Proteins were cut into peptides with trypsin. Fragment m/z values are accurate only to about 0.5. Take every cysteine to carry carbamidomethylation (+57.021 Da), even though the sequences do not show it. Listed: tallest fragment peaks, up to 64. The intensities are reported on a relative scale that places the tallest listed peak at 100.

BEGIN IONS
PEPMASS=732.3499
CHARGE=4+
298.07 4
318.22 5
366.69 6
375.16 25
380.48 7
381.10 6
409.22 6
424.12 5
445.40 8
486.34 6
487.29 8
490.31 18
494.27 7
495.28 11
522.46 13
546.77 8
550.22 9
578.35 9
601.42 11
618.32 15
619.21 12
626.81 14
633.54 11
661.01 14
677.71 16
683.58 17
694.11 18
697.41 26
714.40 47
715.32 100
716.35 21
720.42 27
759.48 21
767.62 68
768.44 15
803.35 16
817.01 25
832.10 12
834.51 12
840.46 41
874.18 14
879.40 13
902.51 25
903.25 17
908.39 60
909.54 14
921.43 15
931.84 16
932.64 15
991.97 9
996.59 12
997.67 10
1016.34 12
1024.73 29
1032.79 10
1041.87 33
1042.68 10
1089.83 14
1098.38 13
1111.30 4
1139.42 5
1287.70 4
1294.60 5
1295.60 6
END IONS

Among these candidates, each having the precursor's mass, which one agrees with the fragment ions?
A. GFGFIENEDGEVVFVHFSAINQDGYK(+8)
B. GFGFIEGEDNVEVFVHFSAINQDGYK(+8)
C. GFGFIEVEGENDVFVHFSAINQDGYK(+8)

C fits best.

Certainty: 0.99
Peak labels: 318.22 y_2+ | 366.69 y_6++ | 375.16 y_3+ | 409.22 b_4+ | 490.31 y_4+ | 494.27 a_5+ | 522.46 b_5+ | 618.32 y_5+ | 683.58 y_18+++ | 694.11 y_12++ | 697.41 b_13++ | 714.40 y_6-H2O+ | 715.32 y_6-NH3+ | 716.35 y_6-NH3+ isotope | 767.62 y_13++ | 817.01 y_14++ | 840.46 y_22+++ | 879.40 b_8+ | 908.39 y_24+++ | 931.84 y_16++ | 1024.73 y_18++ | 1041.87 b_19++ | 1098.38 b_20++ | 1287.70 y_11+ | 1294.60 b_12+